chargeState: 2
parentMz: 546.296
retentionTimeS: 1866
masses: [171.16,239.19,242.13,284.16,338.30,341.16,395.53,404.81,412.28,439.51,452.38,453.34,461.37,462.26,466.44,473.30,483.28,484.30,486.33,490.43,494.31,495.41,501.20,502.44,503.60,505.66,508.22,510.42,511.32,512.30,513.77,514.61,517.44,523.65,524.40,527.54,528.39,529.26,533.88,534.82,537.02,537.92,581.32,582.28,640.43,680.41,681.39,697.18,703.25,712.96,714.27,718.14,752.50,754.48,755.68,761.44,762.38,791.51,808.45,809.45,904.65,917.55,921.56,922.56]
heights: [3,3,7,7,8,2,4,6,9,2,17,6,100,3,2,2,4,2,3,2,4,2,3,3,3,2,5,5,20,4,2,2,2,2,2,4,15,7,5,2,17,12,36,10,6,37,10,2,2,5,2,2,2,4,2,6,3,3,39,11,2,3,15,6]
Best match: AVIQVENYR [99%]
Modifications: none | Calculated mass: 1090.5771 Da | Explained intensity: 70% | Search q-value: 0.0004 | Order taken from the database: A1-V2
Assigned peaks: 461.37 is y7(2+), 808.45 is y6, 680.41 is y5, 581.32 is y4, 511.32 is b5, 452.38 is y3, 921.56 is y7, 809.45 is y6 isotope, 582.28 is y4 isotope, 681.39 is y5 isotope, 412.28 is b4, 338.30 is y2, 284.16 is b3, 404.81 is y6(2+), 640.43 is b6, 453.34 is y3 isotope, 922.56 is y7 isotope, 494.31 is b5-17, 512.30 is b5 isotope, 754.48 is b7, 171.16 is b2, 917.55 is b8, 791.51 is y6-17, 755.68 is b7 isotope, 495.41 is b5-17 isotope

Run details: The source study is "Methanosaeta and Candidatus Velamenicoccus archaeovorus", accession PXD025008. Experimental condition: run type: fraction series; organism: Methanosaeta and Candidatus Velamenicoccus archaeovorus (enrichment culture); material: cells; medium: methanogenic medium with limonene as carbon source; fraction: gel slice 01. Proteolysis: trypsin. Spectra were acquired by CID fragmentation; the instrument was LTQ Orbitrap Velos. Fragment masses are of low resolution, good to about 0.5 m/z.